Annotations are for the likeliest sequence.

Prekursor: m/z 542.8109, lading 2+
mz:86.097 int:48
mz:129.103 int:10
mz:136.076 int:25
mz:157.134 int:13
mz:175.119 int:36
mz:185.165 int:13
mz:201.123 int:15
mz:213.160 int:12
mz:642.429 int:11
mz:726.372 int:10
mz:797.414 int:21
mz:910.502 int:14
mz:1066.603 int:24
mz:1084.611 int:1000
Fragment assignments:
parent: 1084.611
imm L/I: 86.097
y1: 175.119
b7: 797.414
b8: 910.502
y6: 642.429
b6: 726.372
Possible sequences:
* [Formyl]-REELVAAIR (confidence 30%)

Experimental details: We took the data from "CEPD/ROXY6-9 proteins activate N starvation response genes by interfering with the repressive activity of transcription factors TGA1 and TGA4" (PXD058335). The material is from Arabidopsis thaliana. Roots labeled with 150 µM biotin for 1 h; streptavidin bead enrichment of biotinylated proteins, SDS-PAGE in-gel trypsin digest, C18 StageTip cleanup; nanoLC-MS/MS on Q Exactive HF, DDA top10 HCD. Sample details: strain: Col-0; material: root; treatment: biotin 150 µM, 1 h; extract: streptavidin pull-down of biotinylated proteins. Peptides were generated by digestion with trypsin. Instrument | Q Exactive HF. Processing: isotope clusters collapsed and converted to charge 1; other peaks left as measured.